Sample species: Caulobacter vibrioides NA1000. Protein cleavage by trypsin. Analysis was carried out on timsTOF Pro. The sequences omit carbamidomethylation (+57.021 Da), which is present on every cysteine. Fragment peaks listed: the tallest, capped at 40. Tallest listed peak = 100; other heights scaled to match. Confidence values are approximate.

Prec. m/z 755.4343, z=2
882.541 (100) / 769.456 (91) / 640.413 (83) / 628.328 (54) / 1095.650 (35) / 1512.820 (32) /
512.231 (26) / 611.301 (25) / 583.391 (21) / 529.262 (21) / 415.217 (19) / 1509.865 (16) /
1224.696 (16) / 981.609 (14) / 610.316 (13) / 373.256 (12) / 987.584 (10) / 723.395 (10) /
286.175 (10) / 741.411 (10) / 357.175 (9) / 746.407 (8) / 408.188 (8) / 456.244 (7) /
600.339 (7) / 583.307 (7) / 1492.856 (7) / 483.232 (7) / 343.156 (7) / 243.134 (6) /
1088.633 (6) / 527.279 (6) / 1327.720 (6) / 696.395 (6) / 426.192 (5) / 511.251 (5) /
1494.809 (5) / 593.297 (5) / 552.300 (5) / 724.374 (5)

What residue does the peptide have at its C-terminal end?
That is arginine (R).

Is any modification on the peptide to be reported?
No, none.

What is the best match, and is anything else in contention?
TALENVIEGPIVVR, probability 99%

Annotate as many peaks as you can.
373.256,y3
583.391,y5
640.413,y6
769.456,y7
882.541,y8
981.609,y9
1095.650,y10
1224.696,y11
286.175,b3
415.217,b4
529.262,b5
628.328,b6
741.411,b7
696.395,y13-NH3 2+
511.251,b5-H2O
512.231,b5-NH3
610.316,b6-H2O
611.301,b6-NH3
723.395,b7-H2O
600.339,a6
1509.865,precursor
243.134,internal LE
357.175,internal LEN
456.244,internal LENV

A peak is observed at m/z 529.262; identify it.
That peak, m/z 529.262, is b5: the first 5 residues (TALEN), charge 1+.

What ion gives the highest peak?
Identity of m/z 882.541: y8 - the last 8 residues (IEGPIVVR), charge 1+.

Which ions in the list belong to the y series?
y3, y5, y6, y7, y8, y9, y10 and y11.